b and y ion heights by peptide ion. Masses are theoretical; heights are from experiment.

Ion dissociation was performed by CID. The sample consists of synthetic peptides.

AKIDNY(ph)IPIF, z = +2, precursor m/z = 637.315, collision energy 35
279.170 10 y2
376.223 480 y3
449.707 10 b7 2+
489.307 70 y4
498.234 410 b8 2+
554.776 579 b9 2+
785.323 70 b6
898.407 999 b7
995.460 20 b8
1108.544 130 b9

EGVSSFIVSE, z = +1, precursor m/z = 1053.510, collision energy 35
334.161 25 y3
373.172 38 b4
447.245 76 y4
460.204 25 b5
594.313 63 y5
607.272 139 b6
681.345 51 y6
720.356 658 b7
768.377 76 y7
819.425 999 b8
867.446 25 y8
906.457 734 b9
924.467 25 y9

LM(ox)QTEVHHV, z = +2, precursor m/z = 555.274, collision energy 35
255.145 241 y2
261.127 241 b2
361.185 103 y6 2+
389.185 172 b3
392.204 344 y3
425.214 92 y7 2+
490.233 138 b4
491.272 413 y4
496.735 574 b8 2+
498.732 471 y8 2+
619.276 138 b5
620.315 230 y5
718.344 103 b6
721.363 413 y6
849.421 999 y7
855.403 184 b7

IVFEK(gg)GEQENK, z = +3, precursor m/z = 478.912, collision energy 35
213.160 80 b2
261.156 10 y2
518.257 20 y4
538.254 20 y8 2+
611.789 999 y9 2+
661.323 60 y10 2+
704.321 20 y6

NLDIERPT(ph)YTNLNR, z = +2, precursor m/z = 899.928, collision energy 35
289.162 10 y2
343.161 10 b3
402.246 40 y3
456.245 10 b4
481.211 10 y7 2+
510.232 20 b8 2+
516.289 60 y4
585.288 20 b5
607.788 10 y9 2+
617.337 100 y5
642.287 180 b10 2+
672.309 10 y10 2+
699.308 110 b11 2+
728.851 20 y11 2+
741.389 539 b6
755.851 30 b12 2+
780.400 330 y6
786.364 420 y12 2+
812.872 30 b13 2+
838.442 90 b7
842.906 999 y13 2+
961.414 60 y7
1019.456 20 b8
1058.467 220 y8
1182.519 10 b9
1283.567 20 b10
1397.610 20 b11
1510.694 20 b12
1624.737 30 b13